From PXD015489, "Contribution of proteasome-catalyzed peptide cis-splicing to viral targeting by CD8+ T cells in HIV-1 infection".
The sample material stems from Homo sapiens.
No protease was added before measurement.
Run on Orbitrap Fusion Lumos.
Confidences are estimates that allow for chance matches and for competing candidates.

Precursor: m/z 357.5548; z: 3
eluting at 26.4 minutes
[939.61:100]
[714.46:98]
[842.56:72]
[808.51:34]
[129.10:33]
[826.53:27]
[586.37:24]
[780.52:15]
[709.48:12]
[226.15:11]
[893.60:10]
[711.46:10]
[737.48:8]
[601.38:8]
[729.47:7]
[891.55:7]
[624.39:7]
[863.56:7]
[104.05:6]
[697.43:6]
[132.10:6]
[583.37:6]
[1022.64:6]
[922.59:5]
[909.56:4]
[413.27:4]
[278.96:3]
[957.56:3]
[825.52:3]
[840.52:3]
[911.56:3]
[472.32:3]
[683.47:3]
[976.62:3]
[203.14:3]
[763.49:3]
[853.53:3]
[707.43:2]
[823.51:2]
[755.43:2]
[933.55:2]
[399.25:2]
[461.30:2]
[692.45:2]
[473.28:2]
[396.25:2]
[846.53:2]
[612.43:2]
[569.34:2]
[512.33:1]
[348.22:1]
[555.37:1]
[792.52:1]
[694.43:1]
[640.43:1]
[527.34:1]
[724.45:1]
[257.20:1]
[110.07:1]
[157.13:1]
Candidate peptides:
* MPKKNRIAI | 0.99
Molecular formula: C47H87N15O11S | Calculated mass: 1069.6430 Da | Mass error: -0.4 ppm | Share of listed intensity explained: 61% | Bonds covered: 8 of 8
Ions assigned:
132.10,y1+
203.14,y2+
472.32,y4+
586.37,y5+
714.46,y6+
842.56,y7+
939.61,y8+
755.43,b6+
569.34,y5-NH3+
697.43,y6-NH3+
825.52,y7-NH3+
413.27,y7-NH3++
922.59,y8-NH3+
226.15,PK internal
257.20,KK internal
399.25,KNR internal
512.33,KNRI internal
527.34,KKNR internal
624.39,PKKNR internal
737.48,PKKNRI internal
104.05,immonium M